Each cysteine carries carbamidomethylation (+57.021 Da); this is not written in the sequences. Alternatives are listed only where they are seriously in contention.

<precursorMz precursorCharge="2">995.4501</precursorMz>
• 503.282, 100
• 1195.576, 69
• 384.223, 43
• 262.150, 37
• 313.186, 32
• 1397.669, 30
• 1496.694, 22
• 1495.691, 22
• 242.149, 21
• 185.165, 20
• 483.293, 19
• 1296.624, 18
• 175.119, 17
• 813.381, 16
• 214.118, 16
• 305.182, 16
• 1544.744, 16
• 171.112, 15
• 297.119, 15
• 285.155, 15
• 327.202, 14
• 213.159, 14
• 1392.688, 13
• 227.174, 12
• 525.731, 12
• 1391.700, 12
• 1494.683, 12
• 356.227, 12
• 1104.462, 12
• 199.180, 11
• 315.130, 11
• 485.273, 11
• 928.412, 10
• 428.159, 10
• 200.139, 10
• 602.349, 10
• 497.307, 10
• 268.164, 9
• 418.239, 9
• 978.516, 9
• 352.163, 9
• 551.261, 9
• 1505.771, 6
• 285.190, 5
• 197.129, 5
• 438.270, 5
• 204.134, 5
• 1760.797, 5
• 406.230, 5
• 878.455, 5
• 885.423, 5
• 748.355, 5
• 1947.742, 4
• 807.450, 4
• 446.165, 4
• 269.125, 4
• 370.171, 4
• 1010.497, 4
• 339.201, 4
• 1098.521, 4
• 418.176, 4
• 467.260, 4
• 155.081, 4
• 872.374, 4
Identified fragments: 175.119 y1 | 262.150 y2 | 551.261 y5 | 813.381 y7 | 928.412 y8 | 1098.521 y10 | 1195.576 y11 | 1296.624 y12 | 1397.669 y13 | 1544.744 y14 | 315.130 b4 | 446.165 b5 | 297.119 b4-H2O | 428.159 b5-H2O | 418.176 a5 | 268.164 internal PAV
Proposed sequence: EGGAMFTTPAVDYVGMTSR
Probability: 90%
Other contenders: n/a
Modified residues: none
Calculated mass: 1988.8972 Da
Precursor mass error: -5.8 ppm
Matched intensity: 31%
Bonds covered: 11 of 18
Protein's organism: Ruegeria pomeroyi
Measured neutral mass: 1988.886 Da

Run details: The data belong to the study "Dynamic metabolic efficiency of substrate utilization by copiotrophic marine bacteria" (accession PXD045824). The study covers Alteromonas macleodii and Ruegeria pomeroyi DSS-3. Sample details: strain: DSS-3; material: cells; medium: acetate. Proteolysis: trypsin. The instrument in this experiment was Orbitrap Fusion.